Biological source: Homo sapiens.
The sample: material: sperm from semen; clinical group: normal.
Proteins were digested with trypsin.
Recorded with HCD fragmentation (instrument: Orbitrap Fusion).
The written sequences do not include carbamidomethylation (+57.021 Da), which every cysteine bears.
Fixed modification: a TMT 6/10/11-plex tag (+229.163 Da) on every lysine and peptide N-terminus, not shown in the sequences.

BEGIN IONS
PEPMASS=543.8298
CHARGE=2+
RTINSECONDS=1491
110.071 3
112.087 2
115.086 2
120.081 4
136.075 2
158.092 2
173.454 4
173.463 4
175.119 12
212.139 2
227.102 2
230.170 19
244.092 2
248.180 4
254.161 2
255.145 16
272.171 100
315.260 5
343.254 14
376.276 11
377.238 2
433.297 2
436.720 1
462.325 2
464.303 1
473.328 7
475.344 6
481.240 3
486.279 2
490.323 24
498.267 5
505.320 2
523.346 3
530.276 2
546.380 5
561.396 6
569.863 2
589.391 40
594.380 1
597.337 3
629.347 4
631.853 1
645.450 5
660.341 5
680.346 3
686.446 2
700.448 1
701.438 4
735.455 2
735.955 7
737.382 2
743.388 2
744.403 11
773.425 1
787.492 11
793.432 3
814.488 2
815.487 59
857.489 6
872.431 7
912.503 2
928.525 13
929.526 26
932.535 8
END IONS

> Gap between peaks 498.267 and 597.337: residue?
The gap is 99.070, which matches valine (V), residue mass 99.068.

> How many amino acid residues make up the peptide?
The peptide has 7 residues.

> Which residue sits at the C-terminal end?
That is arginine (R).

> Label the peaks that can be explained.
112.087 -> imm. R-NH3, 120.081 -> imm. F, 158.092 -> y1-NH3, 175.119 -> y1, 227.102 -> internal-PE, 230.170 -> cleaved tag, 254.161 -> y2-H2O, 255.145 -> y2-NH3, 272.171 -> y2, 315.260 -> a1, 343.254 -> b1, 462.325 -> a2, 481.240 -> y4-NH3, 490.323 -> b2, 498.267 -> y4, 561.396 -> a3, 589.391 -> b3, 597.337 -> y5, 686.446 -> b4, 744.403 -> y6, 787.492 -> a5, 815.487 -> b5

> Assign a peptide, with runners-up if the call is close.
* LFVPEPR, probability 99%